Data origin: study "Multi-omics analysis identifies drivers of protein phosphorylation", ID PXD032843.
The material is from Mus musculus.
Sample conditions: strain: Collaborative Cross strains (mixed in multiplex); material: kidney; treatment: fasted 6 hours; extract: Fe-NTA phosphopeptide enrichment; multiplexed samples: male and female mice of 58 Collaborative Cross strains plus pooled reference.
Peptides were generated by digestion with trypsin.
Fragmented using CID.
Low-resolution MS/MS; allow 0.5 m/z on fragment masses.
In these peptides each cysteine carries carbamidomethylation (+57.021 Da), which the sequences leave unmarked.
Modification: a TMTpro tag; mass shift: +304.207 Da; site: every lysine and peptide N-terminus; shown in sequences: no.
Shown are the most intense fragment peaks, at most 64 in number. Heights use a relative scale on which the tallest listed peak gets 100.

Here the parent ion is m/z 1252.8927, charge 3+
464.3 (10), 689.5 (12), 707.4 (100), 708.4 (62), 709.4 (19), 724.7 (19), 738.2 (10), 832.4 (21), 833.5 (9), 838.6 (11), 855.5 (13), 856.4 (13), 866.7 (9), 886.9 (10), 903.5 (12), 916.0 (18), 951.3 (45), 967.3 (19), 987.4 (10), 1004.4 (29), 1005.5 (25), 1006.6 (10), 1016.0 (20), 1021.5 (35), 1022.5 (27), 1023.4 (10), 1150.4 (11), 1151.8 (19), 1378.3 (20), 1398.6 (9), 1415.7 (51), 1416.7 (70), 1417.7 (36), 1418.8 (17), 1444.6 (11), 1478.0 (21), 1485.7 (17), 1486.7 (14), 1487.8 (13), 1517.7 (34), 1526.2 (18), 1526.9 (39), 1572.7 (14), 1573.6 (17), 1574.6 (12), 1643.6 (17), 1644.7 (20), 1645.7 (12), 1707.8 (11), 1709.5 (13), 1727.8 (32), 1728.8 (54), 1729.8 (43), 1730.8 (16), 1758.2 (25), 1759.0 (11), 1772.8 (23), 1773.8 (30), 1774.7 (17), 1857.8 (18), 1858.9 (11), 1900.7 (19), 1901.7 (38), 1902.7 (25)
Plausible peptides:
* LEEGVAS(+79.97)DEEEAEGAEPGSAPGQEPEAPPPATPQ: 90%
Mass error: +0.7 ppm | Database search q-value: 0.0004 | Protein: Myosin-14 (Myh14, Q6URW6) | Position in protein: 1967-2000 | Taxon: Mus musculus | Observed mass: 3755.656 Da
Peak identities: 707.4 [y7] | 1004.4 [y10] | 1415.7 [y14] | 1486.7 [y15] | 1727.8 [y18] | 832.4 [b5] | 903.5 [b6] | 1572.7 [b11] | 1643.6 [b12] | 1772.8 [b13] | 886.9 [b13^2+] | 1900.7 [b15] | 1398.6 [y14-NH3] | 1416.7 [b25-H2O^2+] | 1573.6 [y16 or b29-H3PO4^2+] | 833.5 [b5 M+1] | 1487.8 [y15 M+1] | 1644.7 [b12 M+1] | 1773.8 [b13 M+1]